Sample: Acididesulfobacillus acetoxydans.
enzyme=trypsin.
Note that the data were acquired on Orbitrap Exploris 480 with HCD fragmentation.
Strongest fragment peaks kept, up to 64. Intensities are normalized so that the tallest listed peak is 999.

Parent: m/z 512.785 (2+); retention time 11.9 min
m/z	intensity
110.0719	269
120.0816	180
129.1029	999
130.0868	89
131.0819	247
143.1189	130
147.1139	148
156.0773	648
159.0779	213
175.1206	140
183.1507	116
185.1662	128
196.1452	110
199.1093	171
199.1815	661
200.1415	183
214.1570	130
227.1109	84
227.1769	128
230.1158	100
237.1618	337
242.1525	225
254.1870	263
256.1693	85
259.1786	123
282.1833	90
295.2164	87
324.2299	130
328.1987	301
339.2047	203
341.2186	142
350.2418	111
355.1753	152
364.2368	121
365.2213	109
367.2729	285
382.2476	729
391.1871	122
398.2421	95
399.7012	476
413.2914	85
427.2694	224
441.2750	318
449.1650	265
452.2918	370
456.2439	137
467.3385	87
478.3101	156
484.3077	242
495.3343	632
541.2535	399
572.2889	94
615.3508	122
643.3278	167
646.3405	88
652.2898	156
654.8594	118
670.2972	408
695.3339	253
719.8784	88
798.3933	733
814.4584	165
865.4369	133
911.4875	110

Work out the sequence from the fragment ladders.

With m/z 512.785 and charge 2+, the precursor has a neutral mass of 1023.555 Da.

Starting from water plus a proton (19.018), the y series reads from the C-terminus:
y1 156.0773: +137.0595 = H
y2 227.1109: +71.0336 = A
y 355.1753: +128.0644 = a gap that fits Q, or A + G (order open)
y 541.2535: +186.0782 = W
y 670.2972: +129.0437 = E
y 798.3933: +128.0961 = K
y 911.4875: +113.0942 = L/I
How far from the last y ion to MH+? 113.08 = L/I

From a start of one proton (1.007), the b ions read from the N-terminal end:
b2 227.1769: +226.1696 = maybe L/I + L/I
b4 484.3077: +257.1308 = a gap that fits A + W, or E + K, or R + T (order open)

So far the sequence reads LLKEW(128.0644 Da)AH, with masses in place of the unread parts. Mass does not tell L from I, so L stands for either.

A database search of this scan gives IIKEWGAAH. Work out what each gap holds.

GA accounts for the 128.0644 gap (calc. 128.059).
The whole peptide comes to 1023.550 Da, against 1023.555 measured.

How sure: 99%
Matched peaks: 110.07 is H immonium, 156.08 is y1+, 199.18 is a2+, 227.11 is y2+, 227.18 is b2+, 355.18 is y4+, 391.19 is y7-NH3++, 399.70 is y7++, 456.24 is y8++, 484.31 is b4+, 541.25 is y5+, 652.29 is y6-H2O+, 670.30 is y6+, 798.39 is y7+, 911.49 is y8+